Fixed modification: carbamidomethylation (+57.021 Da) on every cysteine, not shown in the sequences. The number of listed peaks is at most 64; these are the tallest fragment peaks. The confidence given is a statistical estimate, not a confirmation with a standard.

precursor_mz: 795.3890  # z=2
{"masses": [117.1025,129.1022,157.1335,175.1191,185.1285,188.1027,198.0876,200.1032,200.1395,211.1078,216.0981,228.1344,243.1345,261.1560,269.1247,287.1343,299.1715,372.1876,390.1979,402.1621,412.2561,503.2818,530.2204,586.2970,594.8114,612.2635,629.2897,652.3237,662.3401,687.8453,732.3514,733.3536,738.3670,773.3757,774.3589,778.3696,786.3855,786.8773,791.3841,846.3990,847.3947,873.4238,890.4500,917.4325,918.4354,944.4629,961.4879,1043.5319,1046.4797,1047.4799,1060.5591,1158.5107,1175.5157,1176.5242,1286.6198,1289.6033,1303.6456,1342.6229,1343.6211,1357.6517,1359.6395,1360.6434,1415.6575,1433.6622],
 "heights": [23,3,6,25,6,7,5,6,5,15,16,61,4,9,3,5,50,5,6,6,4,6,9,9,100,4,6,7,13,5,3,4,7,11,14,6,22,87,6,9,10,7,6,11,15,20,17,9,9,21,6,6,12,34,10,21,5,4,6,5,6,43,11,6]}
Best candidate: NTADQVAVEAMRER
Chance of being right: 99%
Calculated mass: 1588.7628 Da | Taxon: Synechocystis sp. | Order not shown by the fragments: A10-R12
Peaks accounted for: y(1) (175.1191), a(2) (188.1027), b(2)-H2O (198.0876), b(2) (216.0981), b(3)-H2O (269.1247), b(3) (287.1343), b(4) (402.1621), b(5) (530.2204), y(10)-NH3²⁺ (586.2970), y(10)²⁺ (594.8114), b(6)-NH3 (612.2635), b(6) (629.2897), y(11)²⁺ (652.3237), y(5) (662.3401), y(12)²⁺ (687.8453), y(13)²⁺ (738.3670), y(6)-H2O (773.3757), y(6)-NH3 (774.3589), prec-H2O²⁺ (786.3855), prec-NH3²⁺ (786.8773), y(6) (791.3841), y(7)-NH3 (873.4238), y(7) (890.4500), y(8)-NH3 (944.4629), y(8) (961.4879), y(9)-NH3 (1043.5319), y(9) (1060.5591), b(12) (1286.6198), y(11) (1303.6456), y(12)-NH3 (1357.6517), b(13) (1415.6575)
Looks chimeric with: VQALEEANNDLENK (2+, m/z 793.89): b(2) (228.1344), y(2) (261.1560), b(3) (299.1715), y(3) (390.1979), b(4) (412.2561), y(4) (503.2818), y(6) (732.3514), y(7) (846.3990), y(8) (917.4325), y(9) (1046.4797), y(10) (1175.5157), y(12) (1359.6395)

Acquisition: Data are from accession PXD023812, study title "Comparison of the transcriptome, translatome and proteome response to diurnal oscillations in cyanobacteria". Sample species: Synechocystis sp. PCC 6803 substr. GT-I. The sample: strain: PCC 6803 substrain GT-I; material: cells; medium: BG-11; setting: turbidostat photobioreactor, artificial day-night light regime, 7% CO2. Proteins were subjected to digestion with trypsin. Fragment spectra were generated by HCD and measured on Q Exactive HF.